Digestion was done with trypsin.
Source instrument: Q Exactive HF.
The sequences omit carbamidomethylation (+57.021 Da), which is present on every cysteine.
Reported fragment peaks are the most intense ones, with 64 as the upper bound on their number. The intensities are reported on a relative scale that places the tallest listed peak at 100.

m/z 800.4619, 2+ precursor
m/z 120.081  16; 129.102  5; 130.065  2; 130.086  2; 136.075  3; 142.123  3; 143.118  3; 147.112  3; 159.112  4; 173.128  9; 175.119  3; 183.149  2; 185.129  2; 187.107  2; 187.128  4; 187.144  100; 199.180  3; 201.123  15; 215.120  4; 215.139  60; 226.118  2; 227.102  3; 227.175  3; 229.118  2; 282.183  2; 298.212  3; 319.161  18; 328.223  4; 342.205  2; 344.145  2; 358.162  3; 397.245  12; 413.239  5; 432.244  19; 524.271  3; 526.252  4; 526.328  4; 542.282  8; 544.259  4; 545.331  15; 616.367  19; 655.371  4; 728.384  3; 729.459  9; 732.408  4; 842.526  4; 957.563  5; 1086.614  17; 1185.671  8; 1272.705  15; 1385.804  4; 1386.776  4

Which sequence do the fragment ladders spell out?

The precursor has m/z 800.4619 and charge 2+, which gives a neutral mass of 1598.909 Da.

We read the y series from the C-terminus, starting from water plus a proton (19.018):
y1 147.112: +128.094 = K
y3 319.161: +172.049 = possibly D + G (order not shown)
y4 432.244: +113.083 = L/I
y5 545.331: +113.087 = L/I
y6 616.367: +71.036 = A
y7 729.459: +113.092 = L/I
y8 842.526: +113.067 = L/I
y9 957.563: +115.037 = D
y10 1086.614: +129.051 = E
y11 1185.671: +99.057 = V
y12 1272.705: +87.034 = S
y13 1385.804: +113.099 = L/I
Subtracting the last y ion from MH+: 214.11 = possibly D + V, or L/I + T (order not shown)

b ladder as read from the N-terminus, with a proton (1.007) as the base:
b2 215.139: +214.132 = possibly L/I + T (order not shown)
b3 328.223: +113.084 = L/I

These singly charged ions give only part of the sequence: [gap 214.132]LSVEDLLALL[gap 172.049]K. I and L are not distinguished.

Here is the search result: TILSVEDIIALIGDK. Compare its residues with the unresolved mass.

The gap of 214.132 is TI, calculated 214.132.
The gap of 172.049 is GD, calculated 172.048.
Total: 1598.913 Da calculated, 1598.909 Da from the precursor.

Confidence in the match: 99%
Fragment annotation:
187.144	a2
215.139	b2
616.367	y6
432.244	y4
319.161	y3
1086.614	y10
545.331	y5
1272.705	y12
201.123	internal LS
397.245	b4-H2O
173.128	internal LS-CO
729.459	y7
1185.671	y11
129.102	y1-H2O
957.563	y9
413.239	internal DIIA
842.526	y8
1385.804	y13
159.112	internal SV-CO
328.223	b3
147.112	y1
298.212	internal IIA
227.175	internal IL
358.162	internal EDI
199.180	internal IL-CO
344.145	internal VED
342.205	internal DII
229.118	internal VE
187.107	internal SV
185.129	internal IA
130.086	y1-NH3